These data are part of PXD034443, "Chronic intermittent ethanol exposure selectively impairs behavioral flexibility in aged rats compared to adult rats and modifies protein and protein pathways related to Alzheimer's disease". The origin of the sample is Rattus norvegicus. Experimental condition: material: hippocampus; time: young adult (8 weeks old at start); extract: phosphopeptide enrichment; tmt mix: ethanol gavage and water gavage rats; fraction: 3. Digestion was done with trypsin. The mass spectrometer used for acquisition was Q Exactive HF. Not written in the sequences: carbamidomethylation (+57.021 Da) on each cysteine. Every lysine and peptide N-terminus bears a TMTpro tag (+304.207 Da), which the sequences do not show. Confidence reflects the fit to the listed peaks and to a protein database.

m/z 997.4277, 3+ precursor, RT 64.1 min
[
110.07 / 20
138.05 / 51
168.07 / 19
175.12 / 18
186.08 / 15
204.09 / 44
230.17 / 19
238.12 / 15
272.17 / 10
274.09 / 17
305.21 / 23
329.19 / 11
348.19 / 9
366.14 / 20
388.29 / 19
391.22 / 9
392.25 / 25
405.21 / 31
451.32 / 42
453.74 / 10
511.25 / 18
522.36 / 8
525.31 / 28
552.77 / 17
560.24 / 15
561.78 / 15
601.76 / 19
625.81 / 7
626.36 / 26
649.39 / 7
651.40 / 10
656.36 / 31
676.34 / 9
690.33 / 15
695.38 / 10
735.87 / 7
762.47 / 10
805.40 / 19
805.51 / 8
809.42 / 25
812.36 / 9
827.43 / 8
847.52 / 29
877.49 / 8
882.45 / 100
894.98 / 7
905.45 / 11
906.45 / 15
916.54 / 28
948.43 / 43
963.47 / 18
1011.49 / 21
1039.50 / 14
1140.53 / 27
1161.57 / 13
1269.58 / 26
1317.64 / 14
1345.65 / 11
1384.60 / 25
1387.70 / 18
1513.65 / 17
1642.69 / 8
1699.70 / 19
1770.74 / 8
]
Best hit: SPHS(+79.97)NPDTAGEEDEEEPEMPVGPR (99%)
Chemical formula: C114[13C]7H186N31[15N]2O51PS
Precursor mass error: +0.1 ppm
Share of listed intensity explained: 51%
Bonds covered: 17 of 23
Taxon: Rattus norvegicus
Neutral mass: 2989.261 Da
Order taken from the database: P2-H3, S4-D7, P17-E18, P20-V21
Fragment assignments:
[
110.07 / 20 "immonium H"
138.05 / 51 "?"
168.07 / 19 "?"
175.12 / 18 "y1"
186.08 / 15 "?"
204.09 / 44 "?"
230.17 / 19 "?"
238.12 / 15 "?"
272.17 / 10 "y2"
274.09 / 17 "?"
305.21 / 23 "intact tag"
329.19 / 11 "y3"
348.19 / 9 "b4-H3PO4(2+)"
366.14 / 20 "?"
388.29 / 19 "?"
391.22 / 9 "?"
392.25 / 25 "b1"
405.21 / 31 "b5-H3PO4(2+)"
451.32 / 42 "?"
453.74 / 10 "b6-H3PO4(2+)"
511.25 / 18 "b7-H3PO4(2+)"
522.36 / 8 "?"
525.31 / 28 "y5"
552.77 / 17 "?"
560.24 / 15 "b7(2+)"
561.78 / 15 "b8-H3PO4(2+)"
601.76 / 19 "b8-H2O(2+)"
625.81 / 7 "b10-H3PO4(2+)"
626.36 / 26 "b3"
649.39 / 7 "?"
651.40 / 10 "?"
656.36 / 31 "y6"
676.34 / 9 "?"
690.33 / 15 "b11-H3PO4(2+)"
695.38 / 10 "b4-H3PO4"
735.87 / 7 "?"
762.47 / 10 "?"
805.40 / 19 "?"
805.51 / 8 "?"
809.42 / 25 "b5-H3PO4"
812.36 / 9 "b13-H3PO4(2+)"
827.43 / 8 "?"
847.52 / 29 "?"
877.49 / 8 "?"
882.45 / 100 "y8"
894.98 / 7 "?"
905.45 / 11 "?"
906.45 / 15 "?"
916.54 / 28 "?"
948.43 / 43 "?"
963.47 / 18 "?"
1011.49 / 21 "y9"
1039.50 / 14 "?"
1140.53 / 27 "y10"
1161.57 / 13 "?"
1269.58 / 26 "y11"
1317.64 / 14 "?"
1345.65 / 11 "?"
1384.60 / 25 "y12"
1387.70 / 18 "?"
1513.65 / 17 "y13"
1642.69 / 8 "y14"
1699.70 / 19 "y15"
1770.74 / 8 "y16"
]